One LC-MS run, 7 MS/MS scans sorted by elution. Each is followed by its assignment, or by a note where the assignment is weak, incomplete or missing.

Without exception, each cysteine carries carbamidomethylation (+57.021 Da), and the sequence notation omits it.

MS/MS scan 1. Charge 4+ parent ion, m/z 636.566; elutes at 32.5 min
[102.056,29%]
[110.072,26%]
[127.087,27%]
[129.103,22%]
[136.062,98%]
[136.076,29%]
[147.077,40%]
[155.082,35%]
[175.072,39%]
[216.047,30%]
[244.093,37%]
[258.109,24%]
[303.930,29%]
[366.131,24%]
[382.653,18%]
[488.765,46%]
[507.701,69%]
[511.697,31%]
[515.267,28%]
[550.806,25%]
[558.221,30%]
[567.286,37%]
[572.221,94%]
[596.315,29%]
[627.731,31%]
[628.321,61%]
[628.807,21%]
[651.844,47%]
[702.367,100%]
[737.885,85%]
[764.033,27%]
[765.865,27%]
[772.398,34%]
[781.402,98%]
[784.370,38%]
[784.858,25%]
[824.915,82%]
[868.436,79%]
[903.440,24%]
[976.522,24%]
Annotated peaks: y6 (596.315); y10 (976.522); y10++ (488.765); y16++ (765.865); y24+++ (764.033); b2 (155.082); b17++ (784.370); a2 (127.087); imm H (110.072)
Proposed sequence: GPVGPHGP[Oxidation]P[Oxidation]GKDGTSGHP[Oxidation]GPIGPP[Oxidation]GPR [0.30]

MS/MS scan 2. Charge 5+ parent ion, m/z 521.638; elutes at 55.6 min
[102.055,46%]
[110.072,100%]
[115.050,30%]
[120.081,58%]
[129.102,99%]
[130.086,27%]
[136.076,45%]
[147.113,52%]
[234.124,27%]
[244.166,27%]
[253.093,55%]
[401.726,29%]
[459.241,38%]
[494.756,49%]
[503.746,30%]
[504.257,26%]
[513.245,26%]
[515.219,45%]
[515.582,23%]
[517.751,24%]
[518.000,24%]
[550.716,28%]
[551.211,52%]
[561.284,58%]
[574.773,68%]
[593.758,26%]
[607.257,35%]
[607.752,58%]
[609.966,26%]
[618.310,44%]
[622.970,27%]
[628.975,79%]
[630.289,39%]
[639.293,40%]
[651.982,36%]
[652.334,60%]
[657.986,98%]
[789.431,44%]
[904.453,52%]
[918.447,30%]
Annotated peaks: y1 (147.113); y7++ (401.726); y8++ (459.241); y9++ (494.756); y10++ (574.773); y11++ (639.293); b9++ (551.211); b10++ (607.752); y1-H2O (129.102); y1-NH3 (130.086); y11-H2O++ (630.289); imm E (102.055); imm H (110.072)
Proposed sequence: VN[Deamidated]KECCHGDLLECADDRAELAK [0.65]; else VNKECCHGDLLECADDRAELAK at M+1 [0.20]
Protein match: Albumin (Alb, P07724)
Protein's organism: Mus musculus

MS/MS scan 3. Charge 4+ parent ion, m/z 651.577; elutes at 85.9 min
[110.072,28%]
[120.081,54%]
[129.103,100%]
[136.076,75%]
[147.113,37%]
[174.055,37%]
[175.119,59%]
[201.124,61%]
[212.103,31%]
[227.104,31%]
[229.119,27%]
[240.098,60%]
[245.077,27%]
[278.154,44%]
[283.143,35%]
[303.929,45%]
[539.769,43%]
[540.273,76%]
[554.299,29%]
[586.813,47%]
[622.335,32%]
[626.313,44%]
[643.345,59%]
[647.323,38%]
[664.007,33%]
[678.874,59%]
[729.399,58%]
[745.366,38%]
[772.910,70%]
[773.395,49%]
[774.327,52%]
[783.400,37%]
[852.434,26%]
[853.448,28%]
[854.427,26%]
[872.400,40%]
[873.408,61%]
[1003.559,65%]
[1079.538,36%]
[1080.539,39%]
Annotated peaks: y1 (175.119); y10++ (586.813); y11++ (643.345); y12++ (678.874); y13++ (729.399); y14++ (772.910); y16+++ (626.313); y17+++ (664.007); y19+++ (745.366); b2-NH3 (240.098); precursor-NH3++++ (647.323)
Proposed sequence: QQLDELNW[Dioxidation]STALAEGERDALRR [0.35]

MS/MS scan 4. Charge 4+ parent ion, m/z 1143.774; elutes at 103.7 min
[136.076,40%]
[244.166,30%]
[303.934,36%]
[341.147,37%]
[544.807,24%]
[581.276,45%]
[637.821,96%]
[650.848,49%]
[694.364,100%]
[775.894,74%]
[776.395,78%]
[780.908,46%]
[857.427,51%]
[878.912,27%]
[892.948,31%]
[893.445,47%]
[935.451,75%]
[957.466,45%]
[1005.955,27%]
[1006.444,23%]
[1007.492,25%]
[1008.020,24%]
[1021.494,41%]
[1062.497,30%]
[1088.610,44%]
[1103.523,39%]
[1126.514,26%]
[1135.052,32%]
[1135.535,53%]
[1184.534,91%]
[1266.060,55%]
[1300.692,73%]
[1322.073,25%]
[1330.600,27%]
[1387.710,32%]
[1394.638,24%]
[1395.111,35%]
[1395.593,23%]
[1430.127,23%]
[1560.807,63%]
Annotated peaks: y2 (244.166); y17++ (1005.955); y18++ (1062.497); y20++ (1184.534); y21++ (1266.060); y24++ (1430.127); y34+++ (1394.638); b7 (935.451); b9++ (581.276); b10++ (637.821); b11 (1387.710); b11++ (694.364); b12++ (775.894); b13++ (857.427); b14++ (892.948); b15++ (957.466); b16++ (1021.494); imm Y (136.076); b12++ M+1 (776.395); b14++ M+1 (893.445)
Proposed sequence: RHPYFYAPELLYYAEQYN[Deamidated]EILTQCCAEADKESCLTPK [0.75]

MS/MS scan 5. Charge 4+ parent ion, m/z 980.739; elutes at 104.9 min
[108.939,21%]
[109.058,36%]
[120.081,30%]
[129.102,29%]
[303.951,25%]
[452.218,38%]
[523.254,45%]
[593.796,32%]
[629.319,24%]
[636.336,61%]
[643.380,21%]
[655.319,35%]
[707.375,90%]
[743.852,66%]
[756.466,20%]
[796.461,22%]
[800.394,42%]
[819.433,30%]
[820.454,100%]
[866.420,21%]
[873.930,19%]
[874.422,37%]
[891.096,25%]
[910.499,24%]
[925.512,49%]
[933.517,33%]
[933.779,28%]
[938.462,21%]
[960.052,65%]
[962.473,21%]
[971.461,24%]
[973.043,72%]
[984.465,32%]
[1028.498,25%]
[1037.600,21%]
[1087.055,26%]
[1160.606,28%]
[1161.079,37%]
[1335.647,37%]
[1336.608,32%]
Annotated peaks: y4 (452.218); y5 (523.254); y6 (636.336); y7 (707.375); y8 (820.454); y20++ (1087.055); y21++ (1160.606); b10++ (593.796); b11++ (629.319); b13++ (743.852); b14++ (800.394); b15++ (873.930); b16++ (938.462); b23++ (1335.647); b25+++ (962.473); y1-H2O (129.102); y7-CH4SO (643.380); y8-CH4SO (756.466); imm F (120.081)
Proposed sequence: YGVKPHDIFEANDLFENTNHTQVQSTLLALASM[Oxidation]AK at M+1 [0.45]; else YGVKPHDIFEANDLFENTN[Deamidated]HTQVQSTLLALASM[Oxidation]AK [0.20]; else YGVKPHDIFEANDLFEN[Deamidated]TNHTQVQSTLLALASM[Oxidation]AK [0.10]; else YGVKPHDIFEANDLFENTNHTQVQ[Deamidated]STLLALASM[Oxidation]AK [0.05]
Protein match: Calponin-1 (Cnn1, Q08091)
Protein's organism: Mus musculus

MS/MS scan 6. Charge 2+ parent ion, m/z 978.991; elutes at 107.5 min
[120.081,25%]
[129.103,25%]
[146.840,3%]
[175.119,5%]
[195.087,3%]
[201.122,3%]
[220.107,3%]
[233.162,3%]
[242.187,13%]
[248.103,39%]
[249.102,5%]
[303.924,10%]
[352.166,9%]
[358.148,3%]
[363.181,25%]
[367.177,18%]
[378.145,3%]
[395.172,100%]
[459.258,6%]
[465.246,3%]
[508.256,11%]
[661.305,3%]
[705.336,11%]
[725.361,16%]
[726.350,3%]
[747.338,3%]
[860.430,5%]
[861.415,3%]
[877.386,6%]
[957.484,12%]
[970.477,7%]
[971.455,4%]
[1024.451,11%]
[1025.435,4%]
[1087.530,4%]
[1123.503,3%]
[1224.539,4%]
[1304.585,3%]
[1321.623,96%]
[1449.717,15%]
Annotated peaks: y1 (175.119); y3 (363.181); y6 (705.336); y8 (877.386); y9 (1024.451); y12 (1321.623); y13 (1449.717); y13++ (725.361); b2 (248.103); b3 (395.172); b4 (508.256); y12-NH3 (1304.585); a2 (220.107); a3 (367.177); precursor-NH3++ (970.477); int TV (201.122); int IK (242.187); imm F (120.081)
Proposed sequence: [Carbamyl]-GFFIKPTVFGDVQDGMR [0.90]
Elemental formula: C89H133N23O25S
Theoretical neutral mass: 1955.9564 Da
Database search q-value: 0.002
Protein match: Aldehyde dehydrogenase X, mitochondrial (Aldh1b1, Q9CZS1)
Protein's organism: Mus musculus
Residues the ladder does not order: G1-F2, P6-V8, G10-D11, V12-D14, G15-M16

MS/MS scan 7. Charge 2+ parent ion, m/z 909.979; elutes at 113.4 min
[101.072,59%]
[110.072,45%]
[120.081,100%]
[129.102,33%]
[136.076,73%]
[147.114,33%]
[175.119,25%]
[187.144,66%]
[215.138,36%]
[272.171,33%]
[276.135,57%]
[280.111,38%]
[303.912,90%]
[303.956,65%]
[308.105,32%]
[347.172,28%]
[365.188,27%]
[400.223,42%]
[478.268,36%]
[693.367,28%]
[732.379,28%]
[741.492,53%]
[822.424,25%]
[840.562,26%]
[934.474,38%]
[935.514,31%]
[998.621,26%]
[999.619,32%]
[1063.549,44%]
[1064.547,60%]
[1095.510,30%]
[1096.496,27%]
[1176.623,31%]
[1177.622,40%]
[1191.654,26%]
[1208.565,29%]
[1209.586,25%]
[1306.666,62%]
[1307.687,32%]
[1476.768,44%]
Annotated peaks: y1 (147.114); y3 (365.188); y4 (478.268); y6 (693.367); y9 (1064.547); y10 (1177.622); y11 (1306.666); y13 (1476.768); b2 (215.138); b4 (400.223); y1-H2O (129.102); y3-H2O (347.172); a2 (187.144); imm Q (101.072)
Proposed sequence: TLQGLEIELQ[Deamidated]SQLSMK [0.75]; else TIQGLEIELQ[Deamidated]SQLSMK [0.20]

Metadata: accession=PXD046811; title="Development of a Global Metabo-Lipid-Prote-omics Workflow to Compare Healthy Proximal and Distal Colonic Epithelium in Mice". Organism of origin: Mus musculus. Proximal and distal colonic epithelium of healthy wild-type mice were compared using a combined metabolomics, lipidomics and proteomics workflow. Each colon region was sampled from four mice in three biopsies each. The proteomics data are label-free. Recorded for this sample: genotype: wild type; health: healthy. Digest: trypsin. Fragmentation: HCD; instrument: Q Exactive HF-X.